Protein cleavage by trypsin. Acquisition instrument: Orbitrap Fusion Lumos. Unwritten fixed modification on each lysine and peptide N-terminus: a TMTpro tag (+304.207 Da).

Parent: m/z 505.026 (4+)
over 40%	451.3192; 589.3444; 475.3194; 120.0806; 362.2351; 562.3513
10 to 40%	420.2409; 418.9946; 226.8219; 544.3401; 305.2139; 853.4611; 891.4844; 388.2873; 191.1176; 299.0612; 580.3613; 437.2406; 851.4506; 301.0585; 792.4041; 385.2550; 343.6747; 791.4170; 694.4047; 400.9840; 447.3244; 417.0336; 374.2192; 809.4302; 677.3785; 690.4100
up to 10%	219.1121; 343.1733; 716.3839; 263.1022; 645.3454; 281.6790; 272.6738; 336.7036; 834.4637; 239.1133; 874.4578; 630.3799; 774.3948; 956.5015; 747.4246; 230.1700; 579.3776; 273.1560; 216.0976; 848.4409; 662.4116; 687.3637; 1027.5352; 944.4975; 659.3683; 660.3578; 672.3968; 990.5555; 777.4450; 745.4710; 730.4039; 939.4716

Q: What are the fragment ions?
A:
451.3192  y1
475.3194  b2
120.0806  imm(F)
362.2351  b1
562.3513  b3
544.3401  b3-H2O
305.2139  tag ion
891.4844  b7
191.1176  AF-CO internal
580.3613  y2
792.4041  y4-NH3
791.4170  y4-H2O
694.4047  y3
447.3244  a2
809.4302  y4
677.3785  y3-NH3
690.4100  b4
219.1121  AF internal
263.1022  FD internal
281.6790  y2-H2O++
834.4637  b6
874.4578  b7-NH3
956.5015  y5
747.4246  b5
216.0976  SQ internal
662.4116  a4
1027.5352  y6
672.3968  b4-H2O
990.5555  b8
730.4039  b5-NH3
939.4716  y5-NH3

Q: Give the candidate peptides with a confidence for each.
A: {"GLSQGSGVAFDNEK": 0.99}

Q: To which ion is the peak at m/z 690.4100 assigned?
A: Assignment for m/z 690.4100: b4, i.e. the first 4 residues (GLSQ), charge 1+.

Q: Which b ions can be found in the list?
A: b1, b2, b3, b4, b5, b6, b7 and b8.

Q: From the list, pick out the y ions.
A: y1, y2, y3, y4, y5 and y6.